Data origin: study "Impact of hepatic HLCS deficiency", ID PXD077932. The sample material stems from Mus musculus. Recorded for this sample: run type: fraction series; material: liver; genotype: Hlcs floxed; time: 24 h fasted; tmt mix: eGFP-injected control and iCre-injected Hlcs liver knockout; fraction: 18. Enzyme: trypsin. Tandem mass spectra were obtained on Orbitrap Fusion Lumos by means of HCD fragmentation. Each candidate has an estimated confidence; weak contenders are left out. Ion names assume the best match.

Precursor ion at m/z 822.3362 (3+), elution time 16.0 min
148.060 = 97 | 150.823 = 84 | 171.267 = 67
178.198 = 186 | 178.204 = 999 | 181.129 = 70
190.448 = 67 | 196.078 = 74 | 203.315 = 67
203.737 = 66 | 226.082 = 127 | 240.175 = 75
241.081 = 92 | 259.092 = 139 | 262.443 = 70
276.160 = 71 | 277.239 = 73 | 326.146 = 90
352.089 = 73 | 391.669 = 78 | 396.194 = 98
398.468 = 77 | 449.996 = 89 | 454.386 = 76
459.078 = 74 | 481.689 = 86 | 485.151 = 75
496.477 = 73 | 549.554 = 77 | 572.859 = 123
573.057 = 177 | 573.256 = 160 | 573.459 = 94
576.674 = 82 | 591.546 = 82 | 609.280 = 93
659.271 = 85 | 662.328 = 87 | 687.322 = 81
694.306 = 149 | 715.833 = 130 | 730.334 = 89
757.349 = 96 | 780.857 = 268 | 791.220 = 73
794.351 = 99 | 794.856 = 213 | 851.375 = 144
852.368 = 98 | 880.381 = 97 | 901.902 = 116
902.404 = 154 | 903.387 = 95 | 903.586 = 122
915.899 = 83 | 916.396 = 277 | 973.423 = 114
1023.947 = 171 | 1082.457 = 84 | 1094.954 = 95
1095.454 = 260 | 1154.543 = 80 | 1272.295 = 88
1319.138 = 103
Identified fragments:
148.060	y1
259.092	y2-18
326.146	b3-17
757.349	b7
794.351	b15^2
851.375	b16^2
915.899	b17^2
1094.954	b20^2
Likeliest peptide: ADRLEGDRSEGSGQENENEDEE - strong
Mods: none
Theoretical neutral mass: 2463.9858 Da
Error: +0.4 ppm
Backbone bonds with an ion: 6 of 21
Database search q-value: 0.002
From protein: DDB1- and CUL4-associated factor 6 (Dcaf6, Q9DC22)
Residues whose order the peaks leave open: A1-D7, R8-E15, N18-D20